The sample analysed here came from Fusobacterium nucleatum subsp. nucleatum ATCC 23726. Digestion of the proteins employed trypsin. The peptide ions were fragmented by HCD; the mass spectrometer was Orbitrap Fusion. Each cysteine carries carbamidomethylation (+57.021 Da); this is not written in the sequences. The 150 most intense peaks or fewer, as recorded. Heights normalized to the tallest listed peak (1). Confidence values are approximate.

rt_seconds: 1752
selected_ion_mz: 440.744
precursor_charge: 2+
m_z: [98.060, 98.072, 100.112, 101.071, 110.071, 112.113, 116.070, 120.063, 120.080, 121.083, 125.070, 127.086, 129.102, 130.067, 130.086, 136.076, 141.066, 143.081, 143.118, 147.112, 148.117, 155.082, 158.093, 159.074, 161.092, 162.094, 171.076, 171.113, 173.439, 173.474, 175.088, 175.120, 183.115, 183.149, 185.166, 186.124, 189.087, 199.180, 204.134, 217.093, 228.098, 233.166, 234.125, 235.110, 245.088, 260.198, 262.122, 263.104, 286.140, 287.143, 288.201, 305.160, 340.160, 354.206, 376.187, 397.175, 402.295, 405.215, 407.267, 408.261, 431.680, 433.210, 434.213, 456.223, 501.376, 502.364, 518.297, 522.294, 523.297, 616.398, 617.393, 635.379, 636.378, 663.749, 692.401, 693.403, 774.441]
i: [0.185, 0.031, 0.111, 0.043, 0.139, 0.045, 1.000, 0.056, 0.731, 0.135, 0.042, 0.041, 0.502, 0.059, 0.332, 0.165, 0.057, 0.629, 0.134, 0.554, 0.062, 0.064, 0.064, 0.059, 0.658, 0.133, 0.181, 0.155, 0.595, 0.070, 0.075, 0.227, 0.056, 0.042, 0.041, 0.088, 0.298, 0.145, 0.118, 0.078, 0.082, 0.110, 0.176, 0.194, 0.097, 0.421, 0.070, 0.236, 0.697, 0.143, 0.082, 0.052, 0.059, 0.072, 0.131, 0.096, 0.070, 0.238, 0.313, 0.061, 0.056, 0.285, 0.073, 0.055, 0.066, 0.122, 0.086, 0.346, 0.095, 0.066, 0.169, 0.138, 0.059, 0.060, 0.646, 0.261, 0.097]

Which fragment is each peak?
147.11 y1 +K, 260.20 y2 +L, 407.27 y3 +F, 522.29 y4 +D, 635.38 y5 +I, 692.40 y6 +G, 189.09 b2 +ST, 129.10 y1-H2O, 130.09 y1-NH3, 171.08 b2-H2O, 228.10 b3-H2O, 161.09 a2, 286.14 int GID, 376.19 int IDF, 433.21 int GIDF, 120.08 Imm-F, 121.08 Imm-F iso1, 148.12 y1 iso1, 162.09 a2 iso1, 287.14 int GID iso1, 434.21 int GIDF iso1, 523.30 y4 iso1, 636.38 y5 iso1, 693.40 y6 iso1

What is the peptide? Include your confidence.
STGIDFLK [0.99]

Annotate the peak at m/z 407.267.
Peak at m/z 407.267, assigned y3: the last 3 residues (FLK), charge 1+.

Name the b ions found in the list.
b2.

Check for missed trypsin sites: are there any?
None.

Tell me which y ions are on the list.
y1, y2, y3, y4, y5 and y6.